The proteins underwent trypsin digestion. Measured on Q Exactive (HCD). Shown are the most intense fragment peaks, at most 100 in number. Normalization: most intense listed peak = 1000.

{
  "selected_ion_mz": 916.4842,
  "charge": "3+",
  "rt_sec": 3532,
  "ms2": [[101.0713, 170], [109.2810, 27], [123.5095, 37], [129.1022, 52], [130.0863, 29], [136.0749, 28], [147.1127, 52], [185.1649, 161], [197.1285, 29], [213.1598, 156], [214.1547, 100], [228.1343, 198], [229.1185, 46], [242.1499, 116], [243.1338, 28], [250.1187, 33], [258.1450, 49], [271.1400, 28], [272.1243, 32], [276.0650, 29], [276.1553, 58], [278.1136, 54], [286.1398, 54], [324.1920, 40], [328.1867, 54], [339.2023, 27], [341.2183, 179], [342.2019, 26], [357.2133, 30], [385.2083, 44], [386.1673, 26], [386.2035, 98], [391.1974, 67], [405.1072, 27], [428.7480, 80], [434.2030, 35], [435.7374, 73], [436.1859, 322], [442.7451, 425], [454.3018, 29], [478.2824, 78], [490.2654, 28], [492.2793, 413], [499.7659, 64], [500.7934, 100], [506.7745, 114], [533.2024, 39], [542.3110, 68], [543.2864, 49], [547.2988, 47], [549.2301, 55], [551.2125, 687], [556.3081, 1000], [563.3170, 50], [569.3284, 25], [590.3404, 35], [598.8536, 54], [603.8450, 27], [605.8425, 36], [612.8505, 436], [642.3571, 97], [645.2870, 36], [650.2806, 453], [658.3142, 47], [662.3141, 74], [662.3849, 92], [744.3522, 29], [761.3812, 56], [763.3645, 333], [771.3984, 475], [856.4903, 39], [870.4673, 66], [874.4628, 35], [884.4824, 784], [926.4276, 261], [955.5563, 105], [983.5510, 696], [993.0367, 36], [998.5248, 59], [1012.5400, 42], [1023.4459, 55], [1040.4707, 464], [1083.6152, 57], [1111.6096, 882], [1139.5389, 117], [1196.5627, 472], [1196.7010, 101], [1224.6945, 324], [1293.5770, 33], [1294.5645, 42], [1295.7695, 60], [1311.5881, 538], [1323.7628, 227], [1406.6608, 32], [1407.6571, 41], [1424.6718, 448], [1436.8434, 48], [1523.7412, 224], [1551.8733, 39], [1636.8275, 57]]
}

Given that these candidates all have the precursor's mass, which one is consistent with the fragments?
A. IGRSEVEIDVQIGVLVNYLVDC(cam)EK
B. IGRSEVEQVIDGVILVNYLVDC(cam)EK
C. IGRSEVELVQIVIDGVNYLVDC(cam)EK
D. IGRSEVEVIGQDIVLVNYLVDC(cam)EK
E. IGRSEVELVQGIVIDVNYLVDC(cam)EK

Candidate C: IGRSEVELVQIVIDGVNYLVDC(cam)EK. Matched b and y fragment ions: 16 for A, 19 for B, 31 for C, 18 for D and 21 for E.

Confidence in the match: 99%
Explained peaks:
556.31,b10++
1111.61,b10
884.48,b8
983.55,b9
551.21,y4
1311.59,y11
771.40,b7
1196.56,y10
1040.47,y8
650.28,y5
1424.67,y12
612.85,b11++
442.75,b8++
492.28,b9++
763.36,y6
1224.69,b11
436.19,y3
926.43,y7
1323.76,b12
1523.74,y13
228.13,internal VQ
341.22,internal LVQ
101.07,imm(Q)
185.16,internal LV-CO
213.16,internal LV
1139.54,y9
242.15,internal QI
955.56,a9
1196.70,a11
214.15,internal QI-CO
386.20,b7++
642.36,b6
662.38,b12++
391.20,internal NYL
1295.77,a12
276.16,y2
1636.83,y14
1083.62,a10
1023.45,y8-NH3
278.11,internal NY
328.19,internal VID
286.14,internal IDG
147.11,y1
129.10,y1-H2O
543.29,b5
258.15,y2-H2O
1436.84,b13
547.30,b10-H2O++
229.12,internal EV
385.21,internal VIDG
1294.56,y11-NH3
1407.66,y12-NH3
324.19,internal VEL-H2O
856.49,a8
533.20,y4-H2O
1551.87,b14
993.04,b18++
434.20,internal GVNY
1293.58,y11-H2O
250.12,internal NY-CO
272.12,internal DGV
1406.66,y12-H2O
276.07,internal DC(cam)
130.09,y1-NH3
454.30,internal LVQI
271.14,internal GVN
243.13,internal EL
490.27,internal VNYL
136.07,imm(Y)
603.85,b11-H2O++
405.11,internal DC(cam)E
386.17,internal DGVN
342.20,internal VEL